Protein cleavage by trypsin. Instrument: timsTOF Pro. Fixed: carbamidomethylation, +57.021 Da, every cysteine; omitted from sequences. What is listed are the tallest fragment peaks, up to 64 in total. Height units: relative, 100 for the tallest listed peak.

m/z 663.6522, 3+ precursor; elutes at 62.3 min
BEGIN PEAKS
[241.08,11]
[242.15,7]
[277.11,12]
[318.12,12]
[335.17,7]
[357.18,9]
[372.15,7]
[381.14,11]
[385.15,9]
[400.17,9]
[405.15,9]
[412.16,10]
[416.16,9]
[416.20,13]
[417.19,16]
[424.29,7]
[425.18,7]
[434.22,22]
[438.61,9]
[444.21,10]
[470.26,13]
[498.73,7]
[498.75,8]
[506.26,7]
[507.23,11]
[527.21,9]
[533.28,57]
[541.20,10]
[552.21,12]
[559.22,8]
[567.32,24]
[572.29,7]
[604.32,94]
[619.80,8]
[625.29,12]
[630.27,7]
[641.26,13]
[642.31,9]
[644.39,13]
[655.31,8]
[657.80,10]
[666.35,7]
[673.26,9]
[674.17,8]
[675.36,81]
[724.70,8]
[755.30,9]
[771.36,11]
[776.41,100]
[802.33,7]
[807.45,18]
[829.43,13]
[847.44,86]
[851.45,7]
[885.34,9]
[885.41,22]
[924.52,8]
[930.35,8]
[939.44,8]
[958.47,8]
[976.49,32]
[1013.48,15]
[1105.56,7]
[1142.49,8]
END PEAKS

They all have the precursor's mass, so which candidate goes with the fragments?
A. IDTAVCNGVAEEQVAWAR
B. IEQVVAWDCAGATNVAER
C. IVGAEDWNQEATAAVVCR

Candidate C, IVGAEDWNQEATAAVVCR. Matched b and y ions stand at 0 for A, 1 for B and 12 for C.

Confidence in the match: firm, 99%
Assigned peaks:
- y3+, 434.22
- y4+, 533.28
- y5+, 604.32
- y6+, 675.36
- y7+, 776.41
- y8+, 847.44
- y9+, 976.49
- b5+, 470.26
- b7+, 771.36
- b8+, 885.41
- b9+, 1013.48
- b10+, 1142.49
- y3-NH3+, 417.19
- y8-H2O+, 829.43
- y9-H2O+, 958.47
- int(AAV), 242.15
- int(VGAE), 357.18
- int(NQE), 372.15
- int(DWN), 416.16